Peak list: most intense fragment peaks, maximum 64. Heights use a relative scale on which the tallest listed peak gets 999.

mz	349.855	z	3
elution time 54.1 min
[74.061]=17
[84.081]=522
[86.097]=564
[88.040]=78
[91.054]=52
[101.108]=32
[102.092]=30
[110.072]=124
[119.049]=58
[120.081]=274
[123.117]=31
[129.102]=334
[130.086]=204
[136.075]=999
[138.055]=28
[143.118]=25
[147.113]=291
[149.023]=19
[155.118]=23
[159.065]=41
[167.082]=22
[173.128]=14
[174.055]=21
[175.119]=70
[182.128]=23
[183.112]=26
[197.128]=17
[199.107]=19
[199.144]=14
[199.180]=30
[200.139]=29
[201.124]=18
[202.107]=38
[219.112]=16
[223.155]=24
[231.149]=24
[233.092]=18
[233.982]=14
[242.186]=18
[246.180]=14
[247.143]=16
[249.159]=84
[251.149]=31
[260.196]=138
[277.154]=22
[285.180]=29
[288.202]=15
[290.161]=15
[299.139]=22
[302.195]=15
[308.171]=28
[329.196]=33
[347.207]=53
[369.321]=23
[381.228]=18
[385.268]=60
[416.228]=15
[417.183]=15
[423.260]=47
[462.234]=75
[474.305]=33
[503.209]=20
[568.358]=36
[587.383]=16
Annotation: y1 +K (147.113), y1(2+) (74.061), y2 +L (260.196), y3 +Y (423.260), b2 +KA (200.139), b3 +F (347.207), b4 +D (462.234), y1-H2O (129.102), y1-NH3 (130.086), y2-H2O (242.186), b2-H2O (182.128), b2-NH3 (183.112), b3-H2O (329.196), a1 (101.108), int AF (219.112), int YL-CO (249.159), int YL (277.154), imm K-NH3 (84.081), imm L/I (86.097), imm D (88.040), imm F (120.081), imm Y (136.075)
Best match: KAFDYYLK
Estimated confidence: high
Elemental formula: C52H74N10O13 | Theoretical neutral mass: 1046.5437 Da | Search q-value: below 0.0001

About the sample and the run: The sample under study is from Schistosoma mansoni. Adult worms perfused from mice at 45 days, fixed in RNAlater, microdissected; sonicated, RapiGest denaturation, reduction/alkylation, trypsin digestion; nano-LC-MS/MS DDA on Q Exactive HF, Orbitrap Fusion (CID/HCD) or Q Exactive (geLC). The sample: material: male posterior third (back end); time: adult, 45 days after mouse infection; sex: male. Digest: trypsin.